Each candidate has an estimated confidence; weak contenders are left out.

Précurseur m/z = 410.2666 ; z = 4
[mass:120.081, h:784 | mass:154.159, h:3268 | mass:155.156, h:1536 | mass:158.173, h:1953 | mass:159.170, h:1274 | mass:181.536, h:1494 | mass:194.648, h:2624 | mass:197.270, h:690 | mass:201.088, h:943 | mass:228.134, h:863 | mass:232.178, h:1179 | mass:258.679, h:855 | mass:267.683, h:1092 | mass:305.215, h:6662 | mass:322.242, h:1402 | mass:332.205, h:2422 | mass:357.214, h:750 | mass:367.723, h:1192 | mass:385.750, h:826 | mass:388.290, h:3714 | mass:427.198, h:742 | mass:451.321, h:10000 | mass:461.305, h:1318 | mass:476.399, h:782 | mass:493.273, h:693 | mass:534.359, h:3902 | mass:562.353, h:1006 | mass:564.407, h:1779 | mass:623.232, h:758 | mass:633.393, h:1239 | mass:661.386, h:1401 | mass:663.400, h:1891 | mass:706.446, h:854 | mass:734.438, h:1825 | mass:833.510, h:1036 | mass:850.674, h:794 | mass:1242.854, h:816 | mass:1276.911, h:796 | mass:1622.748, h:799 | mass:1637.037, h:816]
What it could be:
1) TK(+304.21)EAVQLLK(+304.21) (confidence 0.99)
PTMs: a TMTpro tag on K2 and a TMTpro tag on K9; Elemental formula: C62[13C]14H134N14[15N]4O20; Calculated mass: 1637.0373 Da; Matched intensity: 51%; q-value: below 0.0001; Protein: Large ribosomal subunit protein uL4 (Rpl4, Q9D8E6); Protein positions: 164-172; Organism: Mus musculus; Neutral mass: 1637.037 Da
Peak annotations:
[mass:120.081, h:784, assignment:? | mass:154.159, h:3268, assignment:? | mass:155.156, h:1536, assignment:? | mass:158.173, h:1953, assignment:? | mass:159.170, h:1274, assignment:? | mass:181.536, h:1494, assignment:? | mass:194.648, h:2624, assignment:? | mass:197.270, h:690, assignment:? | mass:201.088, h:943, assignment:? | mass:228.134, h:863, assignment:? | mass:232.178, h:1179, assignment:? | mass:258.679, h:855, assignment:b2-H2O++ | mass:267.683, h:1092, assignment:b2++ | mass:305.215, h:6662, assignment:whole tag | mass:322.242, h:1402, assignment:? | mass:332.205, h:2422, assignment:b3++ | mass:357.214, h:750, assignment:? | mass:367.723, h:1192, assignment:b4++ | mass:385.750, h:826, assignment:? | mass:388.290, h:3714, assignment:? | mass:427.198, h:742, assignment:? | mass:451.321, h:10000, assignment:y1 | mass:461.305, h:1318, assignment:? | mass:476.399, h:782, assignment:? | mass:493.273, h:693, assignment:? | mass:534.359, h:3902, assignment:b2 | mass:562.353, h:1006, assignment:? | mass:564.407, h:1779, assignment:y2 | mass:623.232, h:758, assignment:? | mass:633.393, h:1239, assignment:internal K(+304.21)EA | mass:661.386, h:1401, assignment:? | mass:663.400, h:1891, assignment:b3 | mass:706.446, h:854, assignment:a4 | mass:734.438, h:1825, assignment:b4 | mass:833.510, h:1036, assignment:b5 | mass:850.674, h:794, assignment:? | mass:1242.854, h:816, assignment:? | mass:1276.911, h:796, assignment:? | mass:1622.748, h:799, assignment:? | mass:1637.037, h:816, assignment:?]

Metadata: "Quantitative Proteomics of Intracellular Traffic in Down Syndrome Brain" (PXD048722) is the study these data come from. Organism of origin: Mus musculus. Sample conditions: strain: Ts65Dn x B6C3F1 offspring; material: cerebral cortex synaptic fraction; extract: Triton-insoluble synaptic fraction. enzyme=trypsin. Analysis was carried out on Orbitrap Fusion.